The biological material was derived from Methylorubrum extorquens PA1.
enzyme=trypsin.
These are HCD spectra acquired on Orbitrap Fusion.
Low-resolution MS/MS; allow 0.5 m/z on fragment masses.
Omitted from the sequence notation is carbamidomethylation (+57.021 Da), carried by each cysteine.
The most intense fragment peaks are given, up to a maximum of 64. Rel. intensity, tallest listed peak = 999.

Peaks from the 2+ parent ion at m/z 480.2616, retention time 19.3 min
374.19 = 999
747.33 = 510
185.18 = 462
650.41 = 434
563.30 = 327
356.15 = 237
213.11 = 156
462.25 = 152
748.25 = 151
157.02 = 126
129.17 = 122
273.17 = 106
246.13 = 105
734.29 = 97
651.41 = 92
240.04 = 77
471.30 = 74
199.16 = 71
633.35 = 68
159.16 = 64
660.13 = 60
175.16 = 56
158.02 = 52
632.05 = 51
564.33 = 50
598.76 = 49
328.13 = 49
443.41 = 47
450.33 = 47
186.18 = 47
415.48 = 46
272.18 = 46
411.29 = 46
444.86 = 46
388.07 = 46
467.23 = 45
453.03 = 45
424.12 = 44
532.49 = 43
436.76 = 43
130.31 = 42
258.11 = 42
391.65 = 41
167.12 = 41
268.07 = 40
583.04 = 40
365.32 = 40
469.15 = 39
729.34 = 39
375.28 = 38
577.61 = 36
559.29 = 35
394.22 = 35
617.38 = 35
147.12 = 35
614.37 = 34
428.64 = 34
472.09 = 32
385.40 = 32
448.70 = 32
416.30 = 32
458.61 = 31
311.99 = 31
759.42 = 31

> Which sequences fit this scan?
  LVPSTSEAR (prob. 0.99)

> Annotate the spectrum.
y1 (175.16) | a2 (185.18) | b2 (213.11) | y2 (246.13) | y5-H2O++ (273.17) | y7++ (374.19) | y4 (462.25) | y5 (563.30) | y5 iso1 (564.33) | y6-NH3 (633.35) | y6 (650.41) | y6 iso1 (651.41) | y7-H2O (729.34) | y7 (747.33) | y7 iso1 (748.25)

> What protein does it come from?
Tyrosine--tRNA ligase (tyrS, A0AAX3W9T0), residues 367 to 375.

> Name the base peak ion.
m/z 374.19, ion y7++, the last 7 residues (PSTSEAR), charge 2+.